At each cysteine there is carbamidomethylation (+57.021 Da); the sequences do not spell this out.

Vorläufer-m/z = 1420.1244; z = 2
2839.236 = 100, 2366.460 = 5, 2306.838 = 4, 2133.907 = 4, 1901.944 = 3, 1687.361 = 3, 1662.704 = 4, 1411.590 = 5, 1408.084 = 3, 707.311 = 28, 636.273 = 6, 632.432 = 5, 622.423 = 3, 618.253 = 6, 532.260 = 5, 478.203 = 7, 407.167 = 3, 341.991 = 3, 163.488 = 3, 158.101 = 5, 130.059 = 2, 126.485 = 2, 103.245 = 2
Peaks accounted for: b4 = 407.167, b5 = 478.203, b7 = 636.273, b8 = 707.311, precursor = 2839.236
Hits:
1. (-17.03)-QSHAASAAPQASSPPDYTMAWAEYYR 0.60
Measured neutral mass: 2838.234 Da

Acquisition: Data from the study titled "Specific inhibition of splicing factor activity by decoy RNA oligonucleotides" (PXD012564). The sample under study is from Homo sapiens. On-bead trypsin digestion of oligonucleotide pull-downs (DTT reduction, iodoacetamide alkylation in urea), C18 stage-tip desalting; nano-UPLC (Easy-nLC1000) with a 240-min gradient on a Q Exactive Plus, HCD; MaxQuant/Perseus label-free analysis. Recorded for this sample: strain: HEK293; material: nuclear extract; extract: biotinylated RNA oligonucleotide pull-down. The digest was prepared with trypsin. Multiply charged fragments may be listed at their singly charged m/z, since the data were charge-deconvoluted.